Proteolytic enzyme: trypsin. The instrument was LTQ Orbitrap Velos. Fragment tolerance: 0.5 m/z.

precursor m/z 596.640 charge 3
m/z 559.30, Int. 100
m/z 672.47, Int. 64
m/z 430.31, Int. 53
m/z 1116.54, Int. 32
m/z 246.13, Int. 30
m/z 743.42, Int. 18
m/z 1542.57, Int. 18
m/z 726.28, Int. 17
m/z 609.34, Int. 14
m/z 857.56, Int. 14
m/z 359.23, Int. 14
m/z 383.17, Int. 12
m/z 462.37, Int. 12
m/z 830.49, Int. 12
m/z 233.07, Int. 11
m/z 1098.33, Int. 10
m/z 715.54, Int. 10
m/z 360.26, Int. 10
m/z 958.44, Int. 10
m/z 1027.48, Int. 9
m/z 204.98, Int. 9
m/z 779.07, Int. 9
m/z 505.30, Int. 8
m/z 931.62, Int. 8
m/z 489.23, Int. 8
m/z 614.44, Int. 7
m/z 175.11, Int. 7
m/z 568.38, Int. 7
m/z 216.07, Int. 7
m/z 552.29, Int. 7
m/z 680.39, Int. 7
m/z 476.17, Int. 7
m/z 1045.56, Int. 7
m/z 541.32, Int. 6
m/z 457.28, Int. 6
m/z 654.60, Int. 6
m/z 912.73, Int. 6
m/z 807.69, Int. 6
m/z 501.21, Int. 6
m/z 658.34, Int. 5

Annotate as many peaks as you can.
{"175.11": "y1 +R", "246.13": "y2 +A", "359.23": "y3 +L", "430.31": "y4 +A", "559.30": "y5 +E", "672.47": "y6 +I", "743.42": "y7 +A", "830.49": "y8 +S", "931.62": "y9 +T", "383.17": "b4", "726.28": "b7 +QNT", "857.56": "b8 +M", "958.44": "b9 +T", "1116.54": "b11 +SA", "715.54": "b14++ +IEA", "807.69": "b16++ +LA", "541.32": "y5-H2O", "457.28": "y9-H2O++", "1027.48": "b10-H2O"}

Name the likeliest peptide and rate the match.
#1 VPADQNTMTSAIEALAR, very strong, 99%

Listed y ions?
y1, y2, y3, y4, y5, y6, y7, y8 and y9.

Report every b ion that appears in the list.
b4, b7, b8, b9, b11, b14 and b16.